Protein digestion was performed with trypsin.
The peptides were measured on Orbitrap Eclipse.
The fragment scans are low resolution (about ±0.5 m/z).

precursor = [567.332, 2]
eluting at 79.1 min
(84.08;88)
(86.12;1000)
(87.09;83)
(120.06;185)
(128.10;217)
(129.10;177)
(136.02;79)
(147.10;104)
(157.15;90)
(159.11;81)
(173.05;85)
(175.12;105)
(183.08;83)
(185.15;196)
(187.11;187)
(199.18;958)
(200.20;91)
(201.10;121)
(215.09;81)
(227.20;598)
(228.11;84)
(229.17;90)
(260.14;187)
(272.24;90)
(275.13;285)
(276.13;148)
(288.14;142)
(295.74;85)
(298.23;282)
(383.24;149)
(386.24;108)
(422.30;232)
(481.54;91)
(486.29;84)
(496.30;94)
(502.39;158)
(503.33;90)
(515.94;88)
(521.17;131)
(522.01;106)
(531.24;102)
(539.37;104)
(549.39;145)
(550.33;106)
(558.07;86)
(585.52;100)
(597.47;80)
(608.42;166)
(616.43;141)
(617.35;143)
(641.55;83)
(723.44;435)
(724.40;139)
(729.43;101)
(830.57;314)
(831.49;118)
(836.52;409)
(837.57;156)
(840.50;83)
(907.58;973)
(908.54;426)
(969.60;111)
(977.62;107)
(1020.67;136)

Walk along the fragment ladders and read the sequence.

The 2+ precursor at m/z 567.332 corresponds to a neutral mass of 1132.649 Da.

The y ladder begins at 19.018 (water plus a proton) and is read from the C-terminus:
y1 147.10: +128.08 = K/Q
y? 275.13: +128.03 = possibly K/Q, or A + G (order not shown)
y? 422.30: +147.17 = F
y? 608.42: +186.12 = possibly W, or A + D, or E + G, or S + V (order not shown)
y? 723.44: +115.02 = D
y? 836.52: +113.08 = L/I
y? 907.58: +71.06 = A
y? 1020.67: +113.09 = L/I
From the final y ion to the full peptide (MH+): 112.99 = L/I

We read the b series from the N-terminus, starting from a proton (1.007):
b2 227.20: +226.19 = possibly E + P, or L/I + L/I (order not shown)
b3 298.23: +71.03 = A

Together the steps give LLALD[186.12 Da]F[128.03 Da](K/Q), with each open stretch written as its mass. Leu and Ile weigh the same, so both are written L.

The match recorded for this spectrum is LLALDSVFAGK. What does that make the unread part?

SV accounts for the 186.12 gap (calc. 186.100).
AG accounts for the 128.03 gap (calc. 128.059).
Calculated mass 1132.649 Da; observed 1132.649 Da.

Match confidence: 0.99
Interpreted peaks:
907.58	y9
199.18	a2
227.20	b2
723.44	y7
908.54	y9 isotope
836.52	y8
275.13	y3
298.23	b3
422.30	y4
120.06	imm F
608.42	y6
837.57	y8 isotope
724.40	y7 isotope
1020.67	y10
969.60	b10-H2O
147.10	y1